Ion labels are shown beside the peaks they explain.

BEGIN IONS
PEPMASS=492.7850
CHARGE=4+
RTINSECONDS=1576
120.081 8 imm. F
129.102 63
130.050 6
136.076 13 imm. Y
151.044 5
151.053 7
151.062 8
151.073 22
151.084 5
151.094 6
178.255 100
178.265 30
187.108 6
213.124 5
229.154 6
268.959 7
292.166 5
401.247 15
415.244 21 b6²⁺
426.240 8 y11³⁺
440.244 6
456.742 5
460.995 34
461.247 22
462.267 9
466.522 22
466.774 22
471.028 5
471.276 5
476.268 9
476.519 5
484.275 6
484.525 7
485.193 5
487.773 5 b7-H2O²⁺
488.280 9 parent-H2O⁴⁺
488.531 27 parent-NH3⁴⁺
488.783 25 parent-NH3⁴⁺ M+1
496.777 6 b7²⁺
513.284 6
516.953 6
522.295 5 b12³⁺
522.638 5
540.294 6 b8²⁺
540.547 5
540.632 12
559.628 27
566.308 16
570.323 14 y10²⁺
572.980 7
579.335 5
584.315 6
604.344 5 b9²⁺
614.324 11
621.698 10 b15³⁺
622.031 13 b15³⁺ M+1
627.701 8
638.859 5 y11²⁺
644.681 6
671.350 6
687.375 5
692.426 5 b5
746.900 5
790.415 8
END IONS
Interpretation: KRFLFHYSKTQKLGKS
Est. probability: 90%
Alternative assignments: n/a
Modified residues: none; Error: +0.2 ppm; Backbone bonds with an ion: 7 of 15; Taxon: Homo sapiens; Stretches of unproven order: K1-F5, T10-K12, L13-K15

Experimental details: The sample originates from Homo sapiens. The sample: material: brain tumor tissue; clinical group: medulloblastoma; extract: HLA class II immunoprecipitation (Tü39 and L243). Digestion: none; peptides measured without protease treatment. Recorded with HCD fragmentation (instrument: Orbitrap Fusion Lumos).